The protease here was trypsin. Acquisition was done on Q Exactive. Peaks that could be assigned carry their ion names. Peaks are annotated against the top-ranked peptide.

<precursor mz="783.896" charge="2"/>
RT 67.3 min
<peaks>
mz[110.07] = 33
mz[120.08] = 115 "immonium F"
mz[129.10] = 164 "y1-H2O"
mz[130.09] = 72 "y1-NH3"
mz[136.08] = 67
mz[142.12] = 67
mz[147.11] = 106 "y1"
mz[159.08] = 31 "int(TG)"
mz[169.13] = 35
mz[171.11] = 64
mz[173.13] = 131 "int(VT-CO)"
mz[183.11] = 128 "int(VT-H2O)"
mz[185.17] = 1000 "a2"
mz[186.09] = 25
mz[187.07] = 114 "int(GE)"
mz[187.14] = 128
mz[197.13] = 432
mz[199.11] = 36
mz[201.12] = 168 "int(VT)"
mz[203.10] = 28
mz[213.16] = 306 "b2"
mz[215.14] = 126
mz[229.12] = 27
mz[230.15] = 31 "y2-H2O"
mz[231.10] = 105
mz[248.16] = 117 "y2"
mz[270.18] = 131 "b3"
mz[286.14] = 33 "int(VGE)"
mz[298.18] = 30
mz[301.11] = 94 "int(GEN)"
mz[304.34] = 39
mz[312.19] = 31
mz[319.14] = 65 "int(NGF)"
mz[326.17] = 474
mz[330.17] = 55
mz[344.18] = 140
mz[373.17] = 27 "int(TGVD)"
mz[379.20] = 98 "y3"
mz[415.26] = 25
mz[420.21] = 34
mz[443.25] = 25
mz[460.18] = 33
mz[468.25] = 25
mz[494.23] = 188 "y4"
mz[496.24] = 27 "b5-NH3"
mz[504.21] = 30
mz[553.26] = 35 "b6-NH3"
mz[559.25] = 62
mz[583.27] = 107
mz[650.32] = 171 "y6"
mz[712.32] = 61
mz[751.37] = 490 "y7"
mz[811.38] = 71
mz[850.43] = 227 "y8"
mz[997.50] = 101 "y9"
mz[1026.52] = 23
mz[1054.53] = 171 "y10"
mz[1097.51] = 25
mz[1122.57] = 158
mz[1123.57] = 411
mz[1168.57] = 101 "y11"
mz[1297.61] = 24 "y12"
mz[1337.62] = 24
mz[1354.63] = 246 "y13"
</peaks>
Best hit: LVGENGFVTGVDMTK - 99%
Modifications: none; Calculated monoisotopic mass: 1565.7759 Da; Matched intensity: 61%; Bonds covered: 12 of 14; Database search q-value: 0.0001; Residues whose order the peaks leave open: L1-V2, G10-V11
Looks chimeric with: LTEVPTIVEYGTDK (2+), giving 215.14 is b2, 344.18 is b3, 420.21 is y4, 443.25 is b4, 583.27 is y5, 712.32 is y6, 811.38 is y7, 1122.57 is y10